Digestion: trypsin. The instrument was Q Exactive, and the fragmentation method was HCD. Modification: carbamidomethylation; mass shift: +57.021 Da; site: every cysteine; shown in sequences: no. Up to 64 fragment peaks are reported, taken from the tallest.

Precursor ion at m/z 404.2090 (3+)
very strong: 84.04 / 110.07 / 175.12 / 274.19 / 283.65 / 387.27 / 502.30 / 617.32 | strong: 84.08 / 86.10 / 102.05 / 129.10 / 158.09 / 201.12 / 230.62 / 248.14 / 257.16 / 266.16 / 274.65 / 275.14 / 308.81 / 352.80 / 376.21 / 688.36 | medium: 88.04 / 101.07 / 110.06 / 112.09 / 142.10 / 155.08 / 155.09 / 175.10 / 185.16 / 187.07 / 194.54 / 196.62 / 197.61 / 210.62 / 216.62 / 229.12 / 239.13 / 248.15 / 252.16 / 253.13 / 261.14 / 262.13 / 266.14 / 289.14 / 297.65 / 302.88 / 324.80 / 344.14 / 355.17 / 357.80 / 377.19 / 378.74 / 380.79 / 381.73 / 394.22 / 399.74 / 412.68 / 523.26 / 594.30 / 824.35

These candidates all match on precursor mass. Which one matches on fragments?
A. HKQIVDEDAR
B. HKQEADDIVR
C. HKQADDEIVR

Answer: B
Per candidate, the matched b and y ions number 4 for A, 16 for B and 8 for C.

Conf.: high
Fragment assignments: 84.04 E-H2O immonium | 84.08 K-NH3 immonium | 86.10 L/I immonium | 88.04 D immonium | 101.07 Q immonium | 102.05 E immonium | 110.07 H immonium | 112.09 R-NH3 immonium | 158.09 y1-NH3 | 175.12 y1 | 187.07 int. AD | 197.61 b3(2+) | 201.12 int. DI-CO | 229.12 int. DI | 248.15 b2-H2O | 253.13 b4-H2O(2+) | 257.16 y2-NH3 | 262.13 b4(2+) | 266.16 b2 | 274.19 y2 | 289.14 b5-NH3(2+) | 297.65 b5(2+) | 344.14 int. DDI | 355.17 b6(2+) | 376.21 b3-H2O | 377.19 b3-NH3 | 387.27 y3 | 394.22 b3 | 412.68 b7(2+) | 502.30 y4 | 523.26 b4 | 594.30 b5 | 617.32 y5 | 688.36 y6 | 824.35 b7